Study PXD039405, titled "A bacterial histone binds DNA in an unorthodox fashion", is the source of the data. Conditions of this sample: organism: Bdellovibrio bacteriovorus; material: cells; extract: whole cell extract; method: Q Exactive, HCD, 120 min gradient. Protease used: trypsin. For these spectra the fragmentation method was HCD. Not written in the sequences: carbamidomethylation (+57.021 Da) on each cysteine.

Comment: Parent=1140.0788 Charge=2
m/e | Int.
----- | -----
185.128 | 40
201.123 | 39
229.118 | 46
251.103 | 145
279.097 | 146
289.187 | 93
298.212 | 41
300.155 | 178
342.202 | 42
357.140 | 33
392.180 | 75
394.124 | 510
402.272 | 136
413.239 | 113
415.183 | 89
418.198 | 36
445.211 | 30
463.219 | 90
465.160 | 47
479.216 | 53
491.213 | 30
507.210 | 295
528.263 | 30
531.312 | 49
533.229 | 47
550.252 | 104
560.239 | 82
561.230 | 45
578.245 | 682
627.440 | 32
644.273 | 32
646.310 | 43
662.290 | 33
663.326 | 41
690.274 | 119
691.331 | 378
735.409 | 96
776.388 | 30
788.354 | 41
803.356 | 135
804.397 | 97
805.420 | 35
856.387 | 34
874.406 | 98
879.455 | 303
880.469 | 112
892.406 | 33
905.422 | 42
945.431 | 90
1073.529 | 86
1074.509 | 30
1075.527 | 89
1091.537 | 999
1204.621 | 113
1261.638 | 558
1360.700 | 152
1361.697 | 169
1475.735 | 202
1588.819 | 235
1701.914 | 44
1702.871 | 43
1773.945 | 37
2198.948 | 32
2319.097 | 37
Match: DYDLAILDVGLPDGSGFELAAK, high
Calculated monoisotopic mass: 2278.1369 Da | Mass error: +2.7 ppm | Backbone bonds with an ion: 15 of 21 | Measured neutral mass: 2278.143 Da | Order not shown by the fragments: D1-Y2, P12-D13, G14-S15, G16-F17, A20-K22
Fragment ions:
y(3)	289.187
y(4)	402.272
y(5)	531.312
y(7)	735.409
y(9)	879.455
y(11)	1091.537
y(12)	1204.621
y(13)	1261.638
y(14)	1360.700
y(15)	1475.735
y(16)	1588.819
y(17)	1701.914
b(2)	279.097
b(3)	394.124
b(4)	507.210
b(5)	578.245
b(6)	691.331
b(10)	1075.527
y(2)-NH3	201.123
y(11)-H2O	1073.529
y(11)-NH3	1074.509
b(5)-H2O	560.239
a(2)	251.103
a(4)	479.216
a(5)	550.252
internal LA	185.128
internal DL	229.118
internal LAI	298.212
internal DLA	300.155
internal ILD	342.202
internal PDGS	357.140
internal YDL	392.180
internal DLAI	413.239
internal YDLA	463.219
internal PDGSGF	561.230
y(14) M+1	1361.697